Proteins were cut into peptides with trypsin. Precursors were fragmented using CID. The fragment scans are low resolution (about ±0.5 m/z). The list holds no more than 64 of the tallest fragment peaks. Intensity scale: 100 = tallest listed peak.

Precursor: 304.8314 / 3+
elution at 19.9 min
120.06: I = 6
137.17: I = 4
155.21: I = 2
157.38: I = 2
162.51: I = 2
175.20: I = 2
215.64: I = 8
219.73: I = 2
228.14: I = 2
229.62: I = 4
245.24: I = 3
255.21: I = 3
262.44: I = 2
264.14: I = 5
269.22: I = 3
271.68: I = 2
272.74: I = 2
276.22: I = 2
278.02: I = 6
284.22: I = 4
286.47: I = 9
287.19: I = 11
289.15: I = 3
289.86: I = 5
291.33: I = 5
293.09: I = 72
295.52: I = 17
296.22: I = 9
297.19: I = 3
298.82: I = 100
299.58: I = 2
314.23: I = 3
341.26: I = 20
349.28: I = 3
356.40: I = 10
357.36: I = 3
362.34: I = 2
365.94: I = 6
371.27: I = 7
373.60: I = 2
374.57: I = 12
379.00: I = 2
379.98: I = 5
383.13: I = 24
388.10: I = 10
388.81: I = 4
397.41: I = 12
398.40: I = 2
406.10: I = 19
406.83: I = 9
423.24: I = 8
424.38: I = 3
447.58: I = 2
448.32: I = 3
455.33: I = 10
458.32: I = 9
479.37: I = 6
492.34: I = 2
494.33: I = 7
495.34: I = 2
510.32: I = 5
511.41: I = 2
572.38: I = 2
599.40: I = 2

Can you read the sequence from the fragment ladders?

With a charge of 3+, the precursor at m/z 304.8314 amounts to 911.472 Da as a neutral molecule.

y ions in order from the C-terminus, measured from water plus a proton (19.018):
y? 155.21: +136.19 = a gap, not read here
y? 341.26: +186.05 = W
y? 455.33: +114.07 = N
y? 599.40: +144.07 = tentatively G + S, order unknown
Remaining mass between the last y ion and MH+: 313.08 = a gap, not read here

Start at 1.007 (a proton) and follow the b series from the N-terminus:
b? 314.23: +313.22 = a gap, not read here
b? 371.27: +57.04 = G
b? 458.32: +87.05 = S
b? 572.38: +114.06 = N
MH+ less water exceeds the last b ion by 322.09, corresponding to a gap, not read here

That gives [gap 313.22]GSNW[gap 136.19]; these steps do not settle the rest.

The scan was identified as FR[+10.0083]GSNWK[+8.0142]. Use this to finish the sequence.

FR[+10.0083] weighs 313.178, for the gap of 313.22.
K[+8.0142] weighs 136.109, for the gap of 136.19.
Calculated mass 911.473 Da; observed 911.472 Da.

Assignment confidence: 99%
Peak annotations:
* 155.21 = y1+
* 296.22 = b2-H2O+
* 298.82 = precursor-H2O+++
* 314.23 = b2+
* 341.26 = y2+
* 371.27 = b3+
* 383.13 = y6++
* 455.33 = y3+
* 458.32 = b4+
* 572.38 = b5+
* 599.40 = y5+